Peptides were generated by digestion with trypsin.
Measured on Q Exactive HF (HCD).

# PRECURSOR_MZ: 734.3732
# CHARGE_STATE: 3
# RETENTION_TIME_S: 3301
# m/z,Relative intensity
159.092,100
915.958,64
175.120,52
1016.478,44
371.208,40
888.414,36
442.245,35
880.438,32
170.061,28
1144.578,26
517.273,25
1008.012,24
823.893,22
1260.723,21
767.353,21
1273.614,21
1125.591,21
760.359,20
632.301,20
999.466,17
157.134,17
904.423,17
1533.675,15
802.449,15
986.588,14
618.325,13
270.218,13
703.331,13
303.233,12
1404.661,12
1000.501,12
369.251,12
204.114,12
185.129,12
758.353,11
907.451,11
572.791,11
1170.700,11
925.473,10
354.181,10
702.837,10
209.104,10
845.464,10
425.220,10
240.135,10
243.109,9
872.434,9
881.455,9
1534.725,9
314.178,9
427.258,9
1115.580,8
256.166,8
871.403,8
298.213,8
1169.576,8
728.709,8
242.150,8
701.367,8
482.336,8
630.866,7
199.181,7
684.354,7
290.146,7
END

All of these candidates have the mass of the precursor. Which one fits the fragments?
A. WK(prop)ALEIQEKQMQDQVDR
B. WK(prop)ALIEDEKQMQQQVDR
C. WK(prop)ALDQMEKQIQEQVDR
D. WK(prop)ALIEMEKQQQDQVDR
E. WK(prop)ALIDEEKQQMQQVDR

WK(prop)ALIEMEKQQQDQVDR, choice D. Matched b and y ions by option: 13 for A, 14 for B, 9 for C, 19 for D and 12 for E.

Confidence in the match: 90%
Fragment annotation:
157.13	int(AL-28)
159.09	imm W
175.12	y1
185.13	int(AL)
256.17	int(K(prop)A)
290.15	y2
298.21	int(ALI)
354.18	b2-17
369.25	int(K(prop)AL)
371.21	b2
425.22	b3-17
427.26	int(ALIE)
442.25	b3
482.34	int(K(prop)ALI)
517.27	y4
572.79	y9^2
632.30	y5
702.84	y11^2
758.35	y12-18^2
760.36	y6
767.35	y12^2
823.89	y13^2
880.44	y14^2
888.41	y7
907.45	y15-17^2
915.96	y15^2
1008.01	y16^2
1016.48	y8
1144.58	y9
1273.61	y10
1404.66	y11